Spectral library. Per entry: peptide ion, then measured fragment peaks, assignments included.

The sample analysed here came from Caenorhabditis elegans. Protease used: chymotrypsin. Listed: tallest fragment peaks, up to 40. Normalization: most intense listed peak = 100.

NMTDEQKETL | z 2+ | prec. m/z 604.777
Peak: 129.102 / 28.5
Peak: 132.102 / 12.2 [y1]
Peak: 153.066 / 19.6
Peak: 159.092 / 6.7
Peak: 170.093 / 100.0
Peak: 201.069 / 9.3
Peak: 217.082 / 13.8
Peak: 218.096 / 71.8 [a2]
Peak: 229.065 / 17.3 [b2-NH3]
Peak: 233.150 / 18.9 [y2]
Peak: 239.151 / 11.4
Peak: 240.098 / 6.7
Peak: 240.134 / 26.8
Peak: 245.077 / 9.4
Peak: 246.091 / 33.7 [b2]
Peak: 257.161 / 9.6
Peak: 258.109 / 9.2
Peak: 330.112 / 7.4 [b3-NH3]
Peak: 346.125 / 14.2 [int(TDE)]
Peak: 351.167 / 6.0
Peak: 363.151 / 6.6
Peak: 373.136 / 10.2 [int(DEQ)]
Peak: 386.204 / 8.3 [int(EQK)]
Peak: 474.184 / 16.7 [int(TDEQ)]
Peak: 490.288 / 31.2 [y4]
Peak: 497.236 / 7.5
Peak: 515.246 / 6.8 [int(EQKE)]
Peak: 600.336 / 6.9 [y5-H2O]
Peak: 602.279 / 7.4
Peak: 612.263 / 7.0
Peak: 618.346 / 6.9 [y5]
Peak: 630.274 / 11.4
Peak: 713.310 / 16.7
Peak: 731.321 / 35.9
Peak: 814.357 / 7.8
Peak: 832.367 / 13.7
Peak: 862.415 / 9.0 [y7]
Peak: 945.450 / 6.8 [y8-H2O]
Peak: 963.461 / 15.7 [y8]
Peak: 976.403 / 6.0 [b8]
Reliability: confident, 99%